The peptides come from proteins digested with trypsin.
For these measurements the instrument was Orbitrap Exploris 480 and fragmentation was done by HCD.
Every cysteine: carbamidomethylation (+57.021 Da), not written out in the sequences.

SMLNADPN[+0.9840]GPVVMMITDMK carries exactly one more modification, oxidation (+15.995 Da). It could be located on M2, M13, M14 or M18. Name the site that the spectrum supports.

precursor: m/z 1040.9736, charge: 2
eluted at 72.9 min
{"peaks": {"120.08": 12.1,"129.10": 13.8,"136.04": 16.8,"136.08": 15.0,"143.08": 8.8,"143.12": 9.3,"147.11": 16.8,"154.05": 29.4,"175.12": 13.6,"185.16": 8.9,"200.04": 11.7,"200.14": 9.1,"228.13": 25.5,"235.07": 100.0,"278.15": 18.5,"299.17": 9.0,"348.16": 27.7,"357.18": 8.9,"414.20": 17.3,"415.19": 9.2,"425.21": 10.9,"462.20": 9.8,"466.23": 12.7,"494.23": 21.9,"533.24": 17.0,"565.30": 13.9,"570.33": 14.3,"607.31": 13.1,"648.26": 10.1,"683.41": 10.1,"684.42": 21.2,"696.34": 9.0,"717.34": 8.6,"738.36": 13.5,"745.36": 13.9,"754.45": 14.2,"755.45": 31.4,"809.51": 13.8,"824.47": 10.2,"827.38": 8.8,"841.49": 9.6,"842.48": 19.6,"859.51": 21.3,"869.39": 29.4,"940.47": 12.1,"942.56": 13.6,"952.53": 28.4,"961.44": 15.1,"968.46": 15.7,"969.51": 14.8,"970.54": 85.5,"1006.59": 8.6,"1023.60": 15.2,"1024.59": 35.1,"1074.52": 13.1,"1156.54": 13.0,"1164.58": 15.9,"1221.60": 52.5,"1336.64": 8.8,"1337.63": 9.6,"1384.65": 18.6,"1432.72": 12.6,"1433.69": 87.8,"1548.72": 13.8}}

The modification lies on M2, hence SM[+15.9949]LNADPN[+0.9840]GPVVMMITDMK. The evidence from b2 at 235.07, y11 at 1221.60 and y13 at 1433.69 fits M2 and not M13. The observation of b2 at 235.07, y11 at 1221.60 and y13 at 1433.69 is consistent with M2 and inconsistent with M14. Modification at M2 explains b2 at 235.07, y11 at 1221.60 and y13 at 1433.69; modification at M18 does not.

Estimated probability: 0.99
Assignments: {"147.11": "y1", "278.15": "y2", "494.23": "y4", "607.31": "y5", "738.36": "y6", "869.39": "y7", "968.46": "y8", "1164.58": "y10", "1221.60": "y11", "1336.64": "y12", "1433.69": "y13", "717.34": "y13++", "1548.72": "y14", "235.07": "b2", "348.16": "b3", "462.20": "b4", "533.24": "b5", "648.26": "b6", "129.10": "y1-H2O", "299.17": "internal LNA", "414.20": "internal LNAD", "466.23": "internal PN[+0.9840]GPV", "565.30": "internal PN[+0.9840]GPVV"}